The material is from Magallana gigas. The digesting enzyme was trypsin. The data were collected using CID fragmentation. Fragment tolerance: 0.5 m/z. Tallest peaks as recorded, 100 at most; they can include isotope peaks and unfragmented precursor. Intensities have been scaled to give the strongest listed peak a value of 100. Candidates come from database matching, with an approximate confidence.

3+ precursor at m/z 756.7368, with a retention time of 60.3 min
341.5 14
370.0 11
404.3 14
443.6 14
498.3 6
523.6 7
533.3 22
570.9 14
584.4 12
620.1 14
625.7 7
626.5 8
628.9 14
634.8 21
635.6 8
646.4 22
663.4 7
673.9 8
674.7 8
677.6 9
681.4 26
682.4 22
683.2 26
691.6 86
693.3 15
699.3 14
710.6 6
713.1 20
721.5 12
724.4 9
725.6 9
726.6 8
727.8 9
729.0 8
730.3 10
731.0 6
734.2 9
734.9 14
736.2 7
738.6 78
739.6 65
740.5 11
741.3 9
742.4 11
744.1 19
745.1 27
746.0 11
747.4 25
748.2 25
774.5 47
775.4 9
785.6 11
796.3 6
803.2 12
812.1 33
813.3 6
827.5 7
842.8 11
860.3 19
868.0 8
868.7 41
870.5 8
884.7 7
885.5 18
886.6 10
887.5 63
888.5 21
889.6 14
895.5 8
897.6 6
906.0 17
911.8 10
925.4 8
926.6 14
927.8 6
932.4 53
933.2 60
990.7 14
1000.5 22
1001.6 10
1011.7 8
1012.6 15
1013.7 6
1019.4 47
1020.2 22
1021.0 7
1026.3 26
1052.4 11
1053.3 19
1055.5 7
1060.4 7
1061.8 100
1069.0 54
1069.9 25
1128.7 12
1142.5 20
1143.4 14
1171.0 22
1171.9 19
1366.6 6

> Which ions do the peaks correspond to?
y4 = 404.3, y5 +E = 533.3, y6 +L = 646.4, y7 +Q = 774.5, y8 +I = 887.5, y9 +L = 1000.5, y10 +Q = 1128.7, y11 2+ +Q = 628.9, y13 2+ +GQ = 721.5, y14 2+ +Q = 785.6, b6 = 584.4, b7 +D = 699.3, b8 +Q = 827.5, b10 +GQ = 1012.6, b11 2+ +Q = 570.9, b12 2+ +Q = 634.8, b13 2+ +L = 691.6, b14 2+ +I = 748.2, b15 2+ +Q = 812.1, b16 2+ +L = 868.7, b17 2+ +E = 933.2, b18 2+ +D = 990.7, b19 2+ +A = 1026.3, b20 2+ +A = 1061.8, y8-NH3 = 870.5, b7-H2O or y18 3+ = 681.4, y7 isotope = 775.4, y8 isotope = 888.5, y9 isotope = 1001.6, b10 isotope = 1013.7

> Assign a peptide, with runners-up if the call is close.
GGLKLDDQGQQQLIQLEDAAK [99%]